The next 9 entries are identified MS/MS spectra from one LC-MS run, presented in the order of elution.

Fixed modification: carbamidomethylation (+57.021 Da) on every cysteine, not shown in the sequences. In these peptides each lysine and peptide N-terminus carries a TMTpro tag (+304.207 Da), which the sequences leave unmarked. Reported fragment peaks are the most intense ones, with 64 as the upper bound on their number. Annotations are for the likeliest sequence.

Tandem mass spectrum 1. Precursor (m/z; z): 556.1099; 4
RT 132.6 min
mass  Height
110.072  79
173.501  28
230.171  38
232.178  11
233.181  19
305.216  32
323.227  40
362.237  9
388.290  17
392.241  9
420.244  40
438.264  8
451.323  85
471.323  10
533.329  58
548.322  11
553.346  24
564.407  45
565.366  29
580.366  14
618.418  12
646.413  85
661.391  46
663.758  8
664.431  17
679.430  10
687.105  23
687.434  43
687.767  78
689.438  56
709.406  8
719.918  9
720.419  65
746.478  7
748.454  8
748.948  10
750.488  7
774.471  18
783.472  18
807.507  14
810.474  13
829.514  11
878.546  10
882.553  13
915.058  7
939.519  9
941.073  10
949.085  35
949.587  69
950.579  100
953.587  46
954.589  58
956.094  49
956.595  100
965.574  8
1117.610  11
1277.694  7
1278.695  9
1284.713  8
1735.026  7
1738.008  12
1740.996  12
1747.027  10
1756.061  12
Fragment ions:
305.22,cleaved tag
451.32,y1
471.32,b4+++
553.35,b6+++
564.41,y2
679.43,y3
810.47,y4
829.51,b6++
939.52,y5
Sequences that fit:
1. KKLEMDLK (prob. 90%)

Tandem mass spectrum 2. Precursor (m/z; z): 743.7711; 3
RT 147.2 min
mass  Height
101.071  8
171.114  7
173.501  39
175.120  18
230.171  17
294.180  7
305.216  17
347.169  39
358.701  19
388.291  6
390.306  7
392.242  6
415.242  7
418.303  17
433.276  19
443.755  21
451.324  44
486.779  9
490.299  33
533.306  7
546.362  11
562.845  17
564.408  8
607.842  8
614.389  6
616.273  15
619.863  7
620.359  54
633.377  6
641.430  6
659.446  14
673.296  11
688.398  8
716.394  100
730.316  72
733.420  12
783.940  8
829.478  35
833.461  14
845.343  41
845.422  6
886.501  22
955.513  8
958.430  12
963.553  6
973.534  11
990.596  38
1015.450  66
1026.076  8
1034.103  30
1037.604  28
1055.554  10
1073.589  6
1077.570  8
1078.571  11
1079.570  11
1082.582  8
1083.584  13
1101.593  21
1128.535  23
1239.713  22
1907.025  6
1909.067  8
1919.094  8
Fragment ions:
101.07,imm Q
305.22,cleaved tag
390.31,a1
418.30,b1
451.32,y1
546.36,b2
562.85,b7++
564.41,y2
620.36,b8++
641.43,b3-H2O
659.45,b3
833.46,b12++
990.60,y6
1239.71,b8
Sequences that fit:
1. IQIPRPDDPSNQIK (prob. 99%)
Probably mixed in: QGPELGSQLGLDGGPGDGDR, 3+, precursor 743.71. Ions: y1 175.12, y3 347.17, b2 490.30, y6 616.27, y7 673.30, b4 716.39, y8 730.32, b5 829.48, y9 845.34, b6 886.50, y10 958.43, b7 973.53, y11 1015.45, b8 1101.59, y12 1128.54

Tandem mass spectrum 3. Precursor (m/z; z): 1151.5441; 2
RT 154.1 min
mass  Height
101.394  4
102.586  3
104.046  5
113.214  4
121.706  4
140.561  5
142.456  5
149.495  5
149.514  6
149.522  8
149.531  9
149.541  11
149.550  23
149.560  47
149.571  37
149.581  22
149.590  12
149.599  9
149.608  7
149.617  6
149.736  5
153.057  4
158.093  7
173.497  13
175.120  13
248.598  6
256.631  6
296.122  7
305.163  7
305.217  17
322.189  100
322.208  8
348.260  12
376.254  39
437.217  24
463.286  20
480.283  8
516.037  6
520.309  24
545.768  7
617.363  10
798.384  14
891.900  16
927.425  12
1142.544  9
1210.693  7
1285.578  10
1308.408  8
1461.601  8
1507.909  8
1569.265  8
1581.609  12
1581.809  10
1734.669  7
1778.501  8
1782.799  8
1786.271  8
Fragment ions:
158.09,y1-NH3
175.12,y1
305.16,y2-NH3
305.22,cleaved tag
322.19,y2
348.26,a1
376.25,b1
437.22,y3
463.29,b2
520.31,b3
617.36,b4
798.38,y6
891.90,y15++
927.43,y7
1142.54,parent-H2O++
1285.58,y10
1782.80,y15
Sequences that fit:
1. ASGPPSSETQEEFVDDFR (prob. 99%)

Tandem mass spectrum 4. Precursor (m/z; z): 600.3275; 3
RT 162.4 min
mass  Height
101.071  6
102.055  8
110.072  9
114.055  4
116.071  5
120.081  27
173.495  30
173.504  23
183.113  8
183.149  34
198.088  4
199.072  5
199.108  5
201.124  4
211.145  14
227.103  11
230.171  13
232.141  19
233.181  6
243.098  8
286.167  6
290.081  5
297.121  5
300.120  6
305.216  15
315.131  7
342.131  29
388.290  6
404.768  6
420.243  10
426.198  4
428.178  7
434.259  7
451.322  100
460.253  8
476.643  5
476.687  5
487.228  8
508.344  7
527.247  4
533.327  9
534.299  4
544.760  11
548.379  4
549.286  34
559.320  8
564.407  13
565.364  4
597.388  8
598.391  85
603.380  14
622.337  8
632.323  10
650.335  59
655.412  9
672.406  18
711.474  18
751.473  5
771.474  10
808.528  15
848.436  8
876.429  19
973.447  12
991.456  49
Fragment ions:
102.06,imm E
120.08,imm F
183.15,int(PL-CO)
199.11,int(TP)
211.15,int(PL)
227.10,int(PE)
305.22,cleaved tag
342.13,int(PED)
404.77,y4++
434.26,b1
451.32,y1
549.29,b2
598.39,y2
622.34,a3
632.32,b3-H2O
650.34,b3
711.47,y3
808.53,y4
848.44,a5
876.43,b5
973.45,b6-H2O
991.46,b6
Sequences that fit:
1. EDTPEDPLFK (prob. 99%)

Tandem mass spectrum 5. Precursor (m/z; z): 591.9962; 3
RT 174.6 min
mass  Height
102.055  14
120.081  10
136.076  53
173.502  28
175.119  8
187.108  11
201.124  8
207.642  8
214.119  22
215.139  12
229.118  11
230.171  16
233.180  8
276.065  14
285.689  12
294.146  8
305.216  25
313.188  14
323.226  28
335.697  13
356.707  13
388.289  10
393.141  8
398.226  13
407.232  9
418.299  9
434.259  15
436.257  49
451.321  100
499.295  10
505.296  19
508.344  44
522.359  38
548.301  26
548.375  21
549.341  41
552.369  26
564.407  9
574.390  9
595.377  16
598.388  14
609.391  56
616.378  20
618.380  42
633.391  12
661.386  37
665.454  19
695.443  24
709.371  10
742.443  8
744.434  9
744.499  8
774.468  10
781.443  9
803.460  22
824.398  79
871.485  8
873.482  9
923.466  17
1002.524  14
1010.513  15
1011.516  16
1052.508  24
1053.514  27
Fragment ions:
102.06,imm E
305.22,cleaved tag
436.26,b1
451.32,y1
522.36,y2
549.34,b2
609.39,y3
709.37,b3
824.40,b4
923.47,b5
1052.51,b6
1053.51,b6 M+1
Sequences that fit:
1. MICDVEISAK (prob. 99%)

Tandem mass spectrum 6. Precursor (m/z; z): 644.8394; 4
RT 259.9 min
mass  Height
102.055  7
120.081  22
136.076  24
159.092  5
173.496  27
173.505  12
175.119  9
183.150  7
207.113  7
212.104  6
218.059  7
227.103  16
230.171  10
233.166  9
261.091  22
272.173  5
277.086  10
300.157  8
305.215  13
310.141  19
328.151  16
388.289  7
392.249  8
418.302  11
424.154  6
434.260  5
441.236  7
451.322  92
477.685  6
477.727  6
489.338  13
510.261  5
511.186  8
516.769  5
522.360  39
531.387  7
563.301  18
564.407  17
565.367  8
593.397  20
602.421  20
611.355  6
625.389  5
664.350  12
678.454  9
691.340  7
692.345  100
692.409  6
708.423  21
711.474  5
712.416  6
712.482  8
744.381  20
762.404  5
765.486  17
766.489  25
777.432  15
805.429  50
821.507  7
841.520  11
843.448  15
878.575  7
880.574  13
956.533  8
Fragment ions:
102.06,imm E
120.08,imm F
227.10,int(PE)
277.09,int(EM(ox))
300.16,int(LDA)
305.22,cleaved tag
310.14,int(PET-H2O)
328.15,int(PET)
424.15,int(FEM(ox))
434.26,b1
441.24,int(IPET)
451.32,y1
511.19,int(SFEM(ox))
522.36,y2
563.30,b2
593.40,y3
664.35,a3
692.35,b3
708.42,y4
777.43,a4
805.43,b4
821.51,y5
Sequences that fit:
1. EEEIPETISFEM(ox)LDAAK (prob. 99%)

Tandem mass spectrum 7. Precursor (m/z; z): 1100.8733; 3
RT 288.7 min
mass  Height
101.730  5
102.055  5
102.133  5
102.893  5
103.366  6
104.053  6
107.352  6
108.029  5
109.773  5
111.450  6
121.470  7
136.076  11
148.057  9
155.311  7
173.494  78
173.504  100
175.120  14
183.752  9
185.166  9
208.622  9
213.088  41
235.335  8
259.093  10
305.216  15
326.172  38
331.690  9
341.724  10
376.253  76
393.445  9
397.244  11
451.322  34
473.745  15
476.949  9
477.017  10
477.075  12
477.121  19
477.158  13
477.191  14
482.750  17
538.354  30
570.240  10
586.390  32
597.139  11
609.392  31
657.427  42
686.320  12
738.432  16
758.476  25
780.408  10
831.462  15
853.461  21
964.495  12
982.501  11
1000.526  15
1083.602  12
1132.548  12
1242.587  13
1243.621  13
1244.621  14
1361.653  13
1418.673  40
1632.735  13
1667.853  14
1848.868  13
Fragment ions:
102.06,imm E
104.05,imm M
175.12,y1
305.22,cleaved tag
473.75,y8++
780.41,b5
831.46,y7
964.50,b7-H2O
982.50,b7
1132.55,y10
1242.59,b9
1361.65,y13
1418.67,y14
Sequences that fit:
1. TASSETTMEEELGLVGGATADDTEAELIR (prob. 90%)
Probably mixed in: APLATGEDDDDEVPDLVENFDEASK, 3+, precursor 1100.54. Ions: y1 451.32, y2 538.35, b3 586.39, y3 609.39, b4 657.43, y4 738.43, b5 758.48, y5 853.46, y6 1000.53, y8 1243.62, y12 1667.85

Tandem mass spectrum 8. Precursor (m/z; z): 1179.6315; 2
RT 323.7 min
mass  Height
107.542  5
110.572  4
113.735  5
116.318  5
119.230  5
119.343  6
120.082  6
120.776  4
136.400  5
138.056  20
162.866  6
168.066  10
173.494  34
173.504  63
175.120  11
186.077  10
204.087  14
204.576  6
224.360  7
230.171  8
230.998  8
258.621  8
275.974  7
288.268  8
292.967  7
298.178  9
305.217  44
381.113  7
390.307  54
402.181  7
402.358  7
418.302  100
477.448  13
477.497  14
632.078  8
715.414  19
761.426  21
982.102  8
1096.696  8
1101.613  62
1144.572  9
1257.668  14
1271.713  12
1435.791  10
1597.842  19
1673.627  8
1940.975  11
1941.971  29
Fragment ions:
120.08,imm F
175.12,y1
305.22,cleaved tag
390.31,a1
418.30,b1
715.41,y7
761.43,b4
1101.61,y11
1144.57,b7
1257.67,b8
1271.71,y13
1597.84,y15
1940.98,y18
Sequences that fit:
1. LPMDYYGIPFAAPTALASR (prob. 90%)

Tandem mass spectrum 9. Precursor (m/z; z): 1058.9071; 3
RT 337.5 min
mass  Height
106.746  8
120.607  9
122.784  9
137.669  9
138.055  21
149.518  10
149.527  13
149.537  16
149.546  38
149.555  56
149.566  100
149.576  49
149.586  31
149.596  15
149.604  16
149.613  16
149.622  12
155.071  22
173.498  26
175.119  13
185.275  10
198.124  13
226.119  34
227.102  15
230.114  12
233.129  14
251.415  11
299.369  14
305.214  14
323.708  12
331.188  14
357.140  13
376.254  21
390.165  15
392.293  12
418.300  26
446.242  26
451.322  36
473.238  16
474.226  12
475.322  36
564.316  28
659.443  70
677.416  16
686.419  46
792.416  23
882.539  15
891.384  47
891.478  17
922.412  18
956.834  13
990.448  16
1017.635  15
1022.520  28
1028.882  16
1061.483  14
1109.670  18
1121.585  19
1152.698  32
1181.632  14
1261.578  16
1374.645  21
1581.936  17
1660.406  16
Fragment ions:
175.12,y1
305.21,cleaved tag
418.30,b1
659.44,b3
891.38,y8
990.45,y9
1061.48,y10
1152.70,b8
1261.58,y12
1374.65,y13
Sequences that fit:
1. LLQPGPLEPLGGPGAVLEAAVGEENEGTR (prob. 90%)

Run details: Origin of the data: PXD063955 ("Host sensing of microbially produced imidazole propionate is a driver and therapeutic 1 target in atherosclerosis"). The sample is from Mus musculus. Cells lysed in 2% SDS/TCEP buffer with protease and phosphatase inhibitors, boiled, clarified; protein digested and analysed by LC-MS/MS on an Orbitrap Fusion, likely isobaric-labelled multiplexes with peptide fractions. Protease used: trypsin. Spectra were acquired by HCD fragmentation; the instrument was Orbitrap Fusion.